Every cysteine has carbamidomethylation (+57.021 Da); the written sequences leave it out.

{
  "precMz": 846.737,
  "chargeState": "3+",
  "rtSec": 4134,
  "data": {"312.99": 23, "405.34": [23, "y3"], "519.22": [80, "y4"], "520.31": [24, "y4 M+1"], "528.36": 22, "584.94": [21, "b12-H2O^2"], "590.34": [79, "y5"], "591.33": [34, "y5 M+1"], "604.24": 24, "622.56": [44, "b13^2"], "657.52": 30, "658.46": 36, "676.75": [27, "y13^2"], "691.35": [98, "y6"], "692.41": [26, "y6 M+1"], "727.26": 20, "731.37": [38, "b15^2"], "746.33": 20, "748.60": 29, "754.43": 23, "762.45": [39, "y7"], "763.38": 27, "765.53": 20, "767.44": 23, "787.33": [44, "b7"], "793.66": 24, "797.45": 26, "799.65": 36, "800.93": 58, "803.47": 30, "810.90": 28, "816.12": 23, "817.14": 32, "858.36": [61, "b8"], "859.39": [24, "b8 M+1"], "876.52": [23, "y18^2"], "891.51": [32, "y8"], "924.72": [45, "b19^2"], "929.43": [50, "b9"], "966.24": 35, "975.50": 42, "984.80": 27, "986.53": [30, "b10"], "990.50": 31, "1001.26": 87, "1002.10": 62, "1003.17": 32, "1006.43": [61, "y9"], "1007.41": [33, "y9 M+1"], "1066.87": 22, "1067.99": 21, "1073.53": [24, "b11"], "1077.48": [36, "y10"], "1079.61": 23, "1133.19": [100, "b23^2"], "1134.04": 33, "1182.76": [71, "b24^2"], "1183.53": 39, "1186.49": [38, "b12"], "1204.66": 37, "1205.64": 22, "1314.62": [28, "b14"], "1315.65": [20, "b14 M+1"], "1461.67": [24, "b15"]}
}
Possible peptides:
* FLQDPDAAAGSIGAFADEATANMVR: 99%
Modified residues: none
Theoretical neutral mass: 2537.1857 Da
Cleavages seen: 18 of 24
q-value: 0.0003
Residues whose order the peaks leave open: F1-A7

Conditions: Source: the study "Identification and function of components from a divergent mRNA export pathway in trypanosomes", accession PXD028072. The specimen is from Trypanosoma cruzi Dm28c. The sample: strain: Dm28c; treatment: pull-down bait TcSub2. The peptides come from proteins digested with trypsin. Tandem mass spectra were obtained on LTQ Orbitrap XL ETD. Low-resolution MS/MS; allow 0.5 m/z on fragment masses.